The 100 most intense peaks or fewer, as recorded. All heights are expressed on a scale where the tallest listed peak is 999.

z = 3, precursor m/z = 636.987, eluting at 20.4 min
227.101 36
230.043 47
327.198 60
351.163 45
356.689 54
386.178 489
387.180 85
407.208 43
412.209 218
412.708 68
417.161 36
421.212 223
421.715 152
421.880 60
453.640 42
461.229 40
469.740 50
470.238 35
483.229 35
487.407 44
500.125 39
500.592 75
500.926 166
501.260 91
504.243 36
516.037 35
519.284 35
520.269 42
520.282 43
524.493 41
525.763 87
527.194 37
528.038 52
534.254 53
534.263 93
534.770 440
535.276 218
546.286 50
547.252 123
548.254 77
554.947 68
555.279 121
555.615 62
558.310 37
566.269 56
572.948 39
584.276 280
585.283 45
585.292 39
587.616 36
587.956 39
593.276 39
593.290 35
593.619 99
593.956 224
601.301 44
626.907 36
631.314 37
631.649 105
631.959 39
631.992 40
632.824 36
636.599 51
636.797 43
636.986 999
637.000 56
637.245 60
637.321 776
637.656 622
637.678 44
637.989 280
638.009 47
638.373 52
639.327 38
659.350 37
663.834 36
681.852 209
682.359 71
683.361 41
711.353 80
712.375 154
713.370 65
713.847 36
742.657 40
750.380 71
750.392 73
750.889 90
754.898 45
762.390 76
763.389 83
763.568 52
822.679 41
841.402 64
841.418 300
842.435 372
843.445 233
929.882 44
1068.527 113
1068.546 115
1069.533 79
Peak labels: y4 = 547.252 | y7 = 842.435 | y9 = 1068.527 | y9^2 = 534.770 | y13^2 = 762.390 | b4 = 386.178 | b5 = 483.229 | b6 = 584.276 | b7 = 712.375 | b7^2 = 356.689 | b8 = 841.418 | b8^2 = 421.212 | b9^2 = 469.740 | b10^2 = 534.263 | b13^2 = 681.852 | b14^2 = 750.380 | y9-H2O^2 = 525.763 | b6-H2O = 566.269 | b8-H2O^2 = 412.209 | b9-NH3^2 = 461.229 | prec-NH3^3 = 631.314 | prec^3 = 636.986 | internal EP = 227.101 | internal PEPVVH = 659.350 | b4+i = 387.180 | b8-H2O^2+i = 412.708 | b8^2+i = 421.715 | b9^2+i = 470.238 | y9^2+i = 535.276 | y4+i = 548.254 | b6+i = 585.283 | prec^3+i = 637.321 | prec^3+2i = 637.656 | prec^3+3i = 637.989 | b13^2+i = 682.359 | b14^2+i = 750.889 | y7+i = 843.445 | y9+i = 1069.533
ID: RGGDPTKEPEPVVHYDI
Confidence: secure, 99%
Molecular formula: C84H129N23O28
Matched intensity: 68%
Cleavages seen: 9 of 16
Source protein: NADH dehydrogenase [ubiquinone] 1 beta subcomplex subunit 8, mitochondrial (Ndufb8, Q9D6J5)
Location: 170-186
Protein's organism: Mus musculus

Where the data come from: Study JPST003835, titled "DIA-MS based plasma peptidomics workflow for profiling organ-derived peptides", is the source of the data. Sample from Mus musculus. Recorded for this sample: material: kidney; extract: endogenous peptide extract. Proteolytic digestion was not part of the sample preparation. Measured on timsTOF HT.